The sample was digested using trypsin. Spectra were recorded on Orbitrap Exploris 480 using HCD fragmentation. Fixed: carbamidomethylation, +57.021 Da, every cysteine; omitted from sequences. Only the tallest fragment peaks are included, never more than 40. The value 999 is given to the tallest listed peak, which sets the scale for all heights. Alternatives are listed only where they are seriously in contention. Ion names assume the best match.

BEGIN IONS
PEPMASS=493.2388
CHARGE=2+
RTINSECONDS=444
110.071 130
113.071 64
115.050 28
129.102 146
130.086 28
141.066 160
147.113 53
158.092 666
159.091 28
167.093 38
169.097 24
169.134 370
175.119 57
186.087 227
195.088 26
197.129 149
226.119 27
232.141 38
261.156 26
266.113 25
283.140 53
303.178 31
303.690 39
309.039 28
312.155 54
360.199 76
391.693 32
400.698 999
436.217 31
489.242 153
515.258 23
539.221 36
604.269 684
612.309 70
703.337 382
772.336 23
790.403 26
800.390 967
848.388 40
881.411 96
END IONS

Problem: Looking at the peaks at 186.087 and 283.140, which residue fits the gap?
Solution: Delta = 97.053; match: proline (P) (residue mass 97.053).

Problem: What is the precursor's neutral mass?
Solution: In daltons, 984.463, from (m/z − 1.00728) × 2.

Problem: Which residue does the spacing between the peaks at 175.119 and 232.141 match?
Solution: Taking the difference yields 57.022, in agreement with glycine (G), residue mass 57.021.

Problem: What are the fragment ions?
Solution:
* 158.092 = a(2)+
* 169.097 = internal AP
* 169.134 = internal PV-CO
* 175.119 = y(1)+
* 186.087 = b(2)+
* 197.129 = internal PV
* 232.141 = y(2)+
* 266.113 = b(3)-NH3+
* 283.140 = b(3)+
* 312.155 = internal PVD
* 360.199 = y(3)+
* 391.693 = y(7)-H2O++
* 400.698 = y(7)++
* 436.217 = y(8)++
* 489.242 = y(4)+
* 604.269 = y(5)+
* 703.337 = y(6)+
* 800.390 = y(7)+

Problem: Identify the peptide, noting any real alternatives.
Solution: NAPVDEQGR
Assignment confidence: 99%
Could also be: -

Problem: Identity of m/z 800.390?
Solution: The identity of the m/z 800.390 peak is y(7)+: the last 7 residues (PVDEQGR), charge 1+.

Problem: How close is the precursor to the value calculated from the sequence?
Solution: Theoretical m/z = 493.2385, thus error = +0.6 ppm.

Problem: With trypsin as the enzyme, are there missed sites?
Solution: None were missed.